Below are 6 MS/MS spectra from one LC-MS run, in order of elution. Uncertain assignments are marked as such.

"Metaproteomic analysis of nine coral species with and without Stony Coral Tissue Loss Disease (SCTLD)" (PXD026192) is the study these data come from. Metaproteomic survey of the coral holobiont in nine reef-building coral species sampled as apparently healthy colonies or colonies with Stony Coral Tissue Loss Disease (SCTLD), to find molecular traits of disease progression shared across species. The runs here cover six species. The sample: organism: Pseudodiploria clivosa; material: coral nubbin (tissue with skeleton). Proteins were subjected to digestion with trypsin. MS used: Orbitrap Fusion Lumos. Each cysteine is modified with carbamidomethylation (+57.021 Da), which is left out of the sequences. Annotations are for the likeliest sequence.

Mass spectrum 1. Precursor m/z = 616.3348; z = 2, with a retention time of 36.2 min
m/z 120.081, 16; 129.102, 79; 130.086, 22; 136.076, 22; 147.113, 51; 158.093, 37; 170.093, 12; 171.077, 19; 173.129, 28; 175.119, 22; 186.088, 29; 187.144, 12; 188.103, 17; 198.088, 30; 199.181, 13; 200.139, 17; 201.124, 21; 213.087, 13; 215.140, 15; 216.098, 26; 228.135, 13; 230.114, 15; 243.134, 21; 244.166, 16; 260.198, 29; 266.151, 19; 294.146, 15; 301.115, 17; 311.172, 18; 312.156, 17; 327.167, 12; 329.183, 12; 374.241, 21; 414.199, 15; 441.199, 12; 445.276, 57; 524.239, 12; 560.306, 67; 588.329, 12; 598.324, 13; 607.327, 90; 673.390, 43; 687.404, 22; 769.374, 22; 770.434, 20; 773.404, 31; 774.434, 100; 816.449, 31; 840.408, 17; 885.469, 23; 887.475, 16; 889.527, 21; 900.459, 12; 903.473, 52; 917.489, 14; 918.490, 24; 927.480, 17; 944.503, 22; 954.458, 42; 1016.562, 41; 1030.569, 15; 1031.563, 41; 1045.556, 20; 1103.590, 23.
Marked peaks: -
Interpretation: unassigned

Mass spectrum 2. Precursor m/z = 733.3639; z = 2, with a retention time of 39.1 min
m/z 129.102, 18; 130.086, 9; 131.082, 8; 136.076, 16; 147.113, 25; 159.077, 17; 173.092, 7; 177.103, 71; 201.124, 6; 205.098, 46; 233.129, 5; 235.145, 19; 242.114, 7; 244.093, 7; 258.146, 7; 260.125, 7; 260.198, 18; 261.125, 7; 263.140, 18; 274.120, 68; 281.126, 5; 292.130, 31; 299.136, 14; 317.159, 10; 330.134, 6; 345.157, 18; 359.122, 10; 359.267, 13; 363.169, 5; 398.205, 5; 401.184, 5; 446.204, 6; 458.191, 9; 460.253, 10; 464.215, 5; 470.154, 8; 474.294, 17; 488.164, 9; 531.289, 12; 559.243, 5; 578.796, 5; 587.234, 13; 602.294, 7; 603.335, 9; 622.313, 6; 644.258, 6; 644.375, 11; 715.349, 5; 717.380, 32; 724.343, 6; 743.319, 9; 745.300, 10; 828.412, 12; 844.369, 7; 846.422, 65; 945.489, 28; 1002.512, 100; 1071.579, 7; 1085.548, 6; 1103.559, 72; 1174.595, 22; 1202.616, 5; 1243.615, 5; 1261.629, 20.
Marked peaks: -
Interpretation: none found

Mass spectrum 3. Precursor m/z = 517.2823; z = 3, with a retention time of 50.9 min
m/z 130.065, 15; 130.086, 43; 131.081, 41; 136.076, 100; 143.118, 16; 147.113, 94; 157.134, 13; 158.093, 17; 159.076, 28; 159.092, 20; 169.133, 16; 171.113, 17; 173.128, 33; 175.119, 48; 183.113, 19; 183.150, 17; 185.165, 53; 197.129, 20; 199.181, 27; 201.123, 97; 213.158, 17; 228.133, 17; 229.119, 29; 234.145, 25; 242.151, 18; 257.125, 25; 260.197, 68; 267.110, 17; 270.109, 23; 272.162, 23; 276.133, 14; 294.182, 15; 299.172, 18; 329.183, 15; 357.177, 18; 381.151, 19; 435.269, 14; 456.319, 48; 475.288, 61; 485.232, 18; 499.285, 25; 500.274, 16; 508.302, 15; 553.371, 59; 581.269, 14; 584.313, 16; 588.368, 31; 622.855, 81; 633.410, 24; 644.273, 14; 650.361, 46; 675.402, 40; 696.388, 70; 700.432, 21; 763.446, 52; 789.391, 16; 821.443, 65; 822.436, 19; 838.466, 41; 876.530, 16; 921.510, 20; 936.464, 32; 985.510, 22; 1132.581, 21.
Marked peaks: 147.113 (y1 +K), 234.145 (y2 +S), 475.288 (y5 +GAL), 588.368 (y6 +I), 675.402 (y7 +S), 838.466 (y8 +Y), 229.119 (b2 +N(+0.98)L), 357.177 (b3 +Q), 485.232 (b4 +Q), 584.313 (b5 +V), 1132.581 (b10), 130.086 (y1-NH3), 821.443 (y8-NH3), 201.123 (a2), 329.183 (a3), 242.151 (IGA internal), 272.162 (ALS internal), 136.076 (immonium Y)
Interpretation: N(+0.98)LQQVQYSIGALSK
Confidence: 90%
Share of listed intensity explained: 38%; Bond coverage: 11 of 13; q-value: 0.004; Stretches of unproven order: N1-L2, A11-L12

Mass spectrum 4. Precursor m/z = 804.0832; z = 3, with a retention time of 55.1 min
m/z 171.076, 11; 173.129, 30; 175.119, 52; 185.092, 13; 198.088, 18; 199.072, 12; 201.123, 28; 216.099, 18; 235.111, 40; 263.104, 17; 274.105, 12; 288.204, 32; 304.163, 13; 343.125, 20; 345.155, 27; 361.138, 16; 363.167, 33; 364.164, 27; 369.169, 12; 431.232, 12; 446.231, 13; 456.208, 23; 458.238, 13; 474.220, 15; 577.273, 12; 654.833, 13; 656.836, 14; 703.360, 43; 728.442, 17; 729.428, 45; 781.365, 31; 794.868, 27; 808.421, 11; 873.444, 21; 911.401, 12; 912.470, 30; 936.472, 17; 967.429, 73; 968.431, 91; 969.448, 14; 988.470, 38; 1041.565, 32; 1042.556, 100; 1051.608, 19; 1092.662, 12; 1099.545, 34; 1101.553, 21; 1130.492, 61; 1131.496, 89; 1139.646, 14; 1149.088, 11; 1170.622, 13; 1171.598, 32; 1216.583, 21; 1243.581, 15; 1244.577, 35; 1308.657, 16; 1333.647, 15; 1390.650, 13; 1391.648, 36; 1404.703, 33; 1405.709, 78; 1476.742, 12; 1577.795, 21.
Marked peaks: 175.119 (y1 +R), 729.428 (y7), 1042.556 (y10 +PTD), 1171.598 (y11 +E), 1308.657 (y12 +H), 654.833 (y12 2+), 1405.709 (y13 +P), 703.360 (y13 2+), 1476.742 (y14 +A), 1577.795 (y15 +T), 912.470 (y17 2+ +FV), 201.123 (b2 +IS), 474.220 (b5 +GDT), 456.208 (b5-H2O), 173.129 (a2), 274.105 (GDT internal), 361.138 (SGDT internal), 364.164 (PHE internal)
Interpretation: ISGDTIFVTAPHEPTDGIIGVN(+0.98)R
Confidence: 95%
Share of listed intensity explained: 34%; Bond coverage: 11 of 22; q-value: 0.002; Stretches of unproven order: I1-S2, G3-T5, F7-V8, P14-D16, G17-N22

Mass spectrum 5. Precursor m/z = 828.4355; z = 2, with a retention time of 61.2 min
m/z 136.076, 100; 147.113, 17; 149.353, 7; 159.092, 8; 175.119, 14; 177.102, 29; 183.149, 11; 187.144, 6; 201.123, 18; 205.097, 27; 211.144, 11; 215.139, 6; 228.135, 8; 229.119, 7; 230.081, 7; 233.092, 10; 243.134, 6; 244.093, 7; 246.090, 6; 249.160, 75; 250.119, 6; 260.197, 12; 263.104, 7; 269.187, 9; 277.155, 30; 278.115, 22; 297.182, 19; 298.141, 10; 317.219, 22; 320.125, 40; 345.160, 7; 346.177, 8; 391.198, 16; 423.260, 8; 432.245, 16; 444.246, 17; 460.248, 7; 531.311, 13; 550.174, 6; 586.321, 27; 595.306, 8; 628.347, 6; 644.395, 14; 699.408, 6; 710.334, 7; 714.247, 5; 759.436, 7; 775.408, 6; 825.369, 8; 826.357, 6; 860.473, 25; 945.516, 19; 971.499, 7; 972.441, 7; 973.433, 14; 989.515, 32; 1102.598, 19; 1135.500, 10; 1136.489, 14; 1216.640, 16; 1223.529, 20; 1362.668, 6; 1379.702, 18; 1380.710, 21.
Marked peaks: -
Interpretation: no peptide assigned

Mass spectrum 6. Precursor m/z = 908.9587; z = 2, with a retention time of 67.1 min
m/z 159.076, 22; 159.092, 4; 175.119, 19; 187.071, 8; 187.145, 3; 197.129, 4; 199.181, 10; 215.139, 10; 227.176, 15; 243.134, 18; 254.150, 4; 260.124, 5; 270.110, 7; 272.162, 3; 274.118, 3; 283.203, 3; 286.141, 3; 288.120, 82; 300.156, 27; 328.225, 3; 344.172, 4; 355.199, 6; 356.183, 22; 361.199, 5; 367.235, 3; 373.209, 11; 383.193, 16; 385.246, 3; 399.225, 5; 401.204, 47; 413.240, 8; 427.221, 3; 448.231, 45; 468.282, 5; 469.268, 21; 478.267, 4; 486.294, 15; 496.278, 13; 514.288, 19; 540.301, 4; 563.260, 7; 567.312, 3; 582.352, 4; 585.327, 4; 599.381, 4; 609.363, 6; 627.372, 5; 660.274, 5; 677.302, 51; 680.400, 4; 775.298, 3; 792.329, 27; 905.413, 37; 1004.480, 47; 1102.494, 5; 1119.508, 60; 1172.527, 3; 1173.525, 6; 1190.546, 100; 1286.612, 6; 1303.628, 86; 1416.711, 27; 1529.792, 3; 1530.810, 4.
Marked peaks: -
Interpretation: no peptide assigned